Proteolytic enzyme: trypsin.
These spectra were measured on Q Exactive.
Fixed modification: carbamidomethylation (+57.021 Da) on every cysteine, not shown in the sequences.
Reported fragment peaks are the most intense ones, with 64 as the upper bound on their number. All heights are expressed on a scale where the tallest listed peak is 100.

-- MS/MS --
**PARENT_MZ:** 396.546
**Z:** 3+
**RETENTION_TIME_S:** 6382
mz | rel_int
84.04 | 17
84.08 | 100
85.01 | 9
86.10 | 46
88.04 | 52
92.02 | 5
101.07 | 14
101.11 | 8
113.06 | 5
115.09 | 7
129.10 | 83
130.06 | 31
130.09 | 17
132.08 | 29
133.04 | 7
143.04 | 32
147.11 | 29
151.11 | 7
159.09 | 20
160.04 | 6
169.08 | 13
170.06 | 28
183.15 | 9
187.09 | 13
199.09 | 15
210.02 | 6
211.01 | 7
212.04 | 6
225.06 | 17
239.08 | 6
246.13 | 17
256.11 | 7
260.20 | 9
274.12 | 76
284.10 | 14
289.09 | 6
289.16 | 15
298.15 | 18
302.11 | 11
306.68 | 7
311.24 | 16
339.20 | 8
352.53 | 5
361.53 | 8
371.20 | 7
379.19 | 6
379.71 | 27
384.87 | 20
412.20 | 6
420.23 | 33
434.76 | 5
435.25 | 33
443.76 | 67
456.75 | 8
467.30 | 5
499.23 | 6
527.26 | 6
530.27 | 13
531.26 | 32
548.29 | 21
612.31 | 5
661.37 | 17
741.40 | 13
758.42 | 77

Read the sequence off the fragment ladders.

Precursor: m/z 396.546; charge: 3+; neutral mass: 1186.616 Da.

y ladder, starting at 19.018 for water plus a proton, read from the C-terminus:
y1 147.11: +128.09 = K
y2 260.20: +113.09 = L/I
y3 420.23: +160.03 = C(+57.02)
y4 548.29: +128.06 = Q
y5 661.37: +113.08 = L/I
y6 758.42: +97.05 = P
How far from the last y ion to MH+? 429.20 = residues not identified by this step

b series read N-terminus first; origin at a proton (1.007):
b2 302.11: +301.10 = a gap (could be D + W, in either order)
b4 527.26: +225.15 = a gap (could be K + P, in either order)

Across the two ladders, b 302.11 to the complement of y 758.42: 128.10 = K

From these steps alone: (301.10 Da)KPLQCLK. L stands for leucine or isoleucine, which have the same mass.

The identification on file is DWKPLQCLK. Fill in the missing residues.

The gap of 301.10 is DW, calculated 301.106.
The whole peptide comes to 1186.617 Da, against 1186.616 measured.

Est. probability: 0.99
Peak annotations: Q-NH3 immonium = 84.04, K-NH3 immonium = 84.08, L/I immonium = 86.10, a1 = 88.04, Q immonium = 101.07, K immonium = 101.11, y1-H2O = 129.10, y1-NH3 = 130.09, C(cam) immonium = 133.04, y1 = 147.11, W immonium = 159.09, y2 = 260.20, a2 = 274.12, b2-H2O = 284.10, int(QC) = 289.09, b2 = 302.11, int(PLQ) = 339.20, y6-NH3 2+ = 371.20, y6 2+ = 379.71, b3-H2O = 412.20, y3 = 420.23, y7-NH3 2+ = 435.25, y7 2+ = 443.76, int(PLQC) = 499.23, b4 = 527.26, y4-H2O = 530.27, y4-NH3 = 531.26, y4 = 548.29, y5 = 661.37, y6-NH3 = 741.40, y6 = 758.42